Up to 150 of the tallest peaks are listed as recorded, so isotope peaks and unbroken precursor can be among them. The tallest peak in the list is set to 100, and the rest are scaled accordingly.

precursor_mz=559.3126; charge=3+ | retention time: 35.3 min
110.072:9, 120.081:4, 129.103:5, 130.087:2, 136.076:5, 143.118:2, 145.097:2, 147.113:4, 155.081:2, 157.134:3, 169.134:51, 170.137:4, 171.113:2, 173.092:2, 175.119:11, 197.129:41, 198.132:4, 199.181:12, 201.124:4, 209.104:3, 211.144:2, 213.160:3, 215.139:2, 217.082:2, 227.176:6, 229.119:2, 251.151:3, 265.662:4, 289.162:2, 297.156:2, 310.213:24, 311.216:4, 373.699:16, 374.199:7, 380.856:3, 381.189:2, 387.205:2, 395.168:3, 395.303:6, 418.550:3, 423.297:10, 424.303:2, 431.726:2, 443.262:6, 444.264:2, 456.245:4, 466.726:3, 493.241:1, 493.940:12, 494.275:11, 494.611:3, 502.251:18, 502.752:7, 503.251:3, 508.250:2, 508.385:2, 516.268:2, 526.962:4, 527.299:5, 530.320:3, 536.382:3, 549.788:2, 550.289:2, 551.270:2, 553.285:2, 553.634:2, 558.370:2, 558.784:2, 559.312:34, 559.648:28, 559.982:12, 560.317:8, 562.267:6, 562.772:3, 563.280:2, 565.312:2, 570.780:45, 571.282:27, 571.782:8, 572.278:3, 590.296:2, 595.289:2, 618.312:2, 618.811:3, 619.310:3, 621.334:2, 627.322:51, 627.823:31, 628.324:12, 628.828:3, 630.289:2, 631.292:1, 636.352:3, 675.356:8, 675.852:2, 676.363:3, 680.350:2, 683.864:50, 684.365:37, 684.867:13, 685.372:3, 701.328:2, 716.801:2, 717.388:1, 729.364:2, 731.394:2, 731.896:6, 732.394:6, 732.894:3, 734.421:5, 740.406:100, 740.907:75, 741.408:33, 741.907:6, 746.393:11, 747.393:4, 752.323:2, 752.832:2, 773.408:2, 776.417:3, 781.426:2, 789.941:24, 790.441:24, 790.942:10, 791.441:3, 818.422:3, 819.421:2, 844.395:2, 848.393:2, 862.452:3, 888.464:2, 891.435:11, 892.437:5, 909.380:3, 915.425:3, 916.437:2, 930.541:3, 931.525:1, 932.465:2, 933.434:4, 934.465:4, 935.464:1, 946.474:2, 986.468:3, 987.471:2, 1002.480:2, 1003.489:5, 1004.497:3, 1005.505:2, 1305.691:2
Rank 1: PVLLLHAADSEAQRR
Probability: 99%
Not ruled out: none close
Mods: none | Chemical formula: C72H122N24O22 | Theoretical neutral mass: 1674.9166 Da | Share of listed intensity explained: 86% | Cleavages seen: 9 of 14 | Taxon: Homo sapiens | Residues whose order the peaks leave open: A7-D9, S10-E11, A12-R14
Peak labels: y_1 = 175.119, y_4 = 530.320, y_4^2+ = 265.662, y_6 = 746.393, y_6^2+ = 373.699, y_9 = 1003.489, y_9^2+ = 502.251, y_10^2+ = 570.780, y_11^2+ = 627.322, y_12^2+ = 683.864, y_12^3+ = 456.245, y_13^2+ = 740.406, y_13^3+ = 493.940, y_14^2+ = 789.941, y_14^3+ = 526.962, b_2 = 197.129, b_3 = 310.213, b_4 = 423.297, b_5 = 536.382, b_9 = 930.541, y_6-17 = 729.364, y_7-17 = 844.395, y_8-17 = 915.425, y_9-17 = 986.468, y_9-18^2+ = 493.241, y_10-17^2+ = 562.267, y_11-18^2+ = 618.312, y_11-17^2+ = 618.811, y_12-17^2+ = 675.356, y_13-18^2+ = 731.394, y_13-17^2+ = 731.896, y_14-17^2+ = 781.426, a_2 = 169.134, a_4 = 395.303, a_5 = 508.385, precursor-17^3+ = 553.634, precursor^3+ = 559.312, LL-28 internal = 199.181, HA internal = 209.104, VL internal = 213.160, SE internal = 217.082, LL internal = 227.176, LH internal = 251.151, HAAD internal = 395.168, Imm-H = 110.072, a_2 iso1 = 170.137, b_2 iso1 = 198.132, b_3 iso1 = 311.216, y_6^2+ iso1 = 374.199, b_4 iso1 = 424.303, y_13^3+ iso1 = 494.275, y_13^3+ iso2 = 494.611, y_9^2+ iso1 = 502.752, y_9^2+ iso2 = 503.251, y_14^3+ iso1 = 527.299, precursor^3+ iso1 = 559.648, precursor^3+ iso2 = 559.982, precursor^3+ iso3 = 560.317, y_10-17^2+ iso1 = 562.772, y_10^2+ iso1 = 571.282, y_10^2+ iso2 = 571.782, y_10^2+ iso3 = 572.278, y_11-17^2+ iso1 = 619.310, y_11^2+ iso1 = 627.823, y_11^2+ iso2 = 628.324, y_11^2+ iso3 = 628.828, y_12-17^2+ iso1 = 675.852, y_12^2+ iso1 = 684.365, y_12^2+ iso2 = 684.867, y_12^2+ iso3 = 685.372, y_13-17^2+ iso1 = 732.394, y_13-17^2+ iso2 = 732.894, y_13^2+ iso1 = 740.907, y_13^2+ iso2 = 741.408, y_13^2+ iso3 = 741.907, y_6 iso1 = 747.393, y_14^2+ iso1 = 790.441, y_14^2+ iso2 = 790.942, y_14^2+ iso3 = 791.441, y_9-17 iso1 = 987.471, y_9 iso1 = 1004.497, y_9 iso2 = 1005.505

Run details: Species of origin: Homo sapiens. The protein sample was treated with trypsin for digestion. Fragmentation | HCD.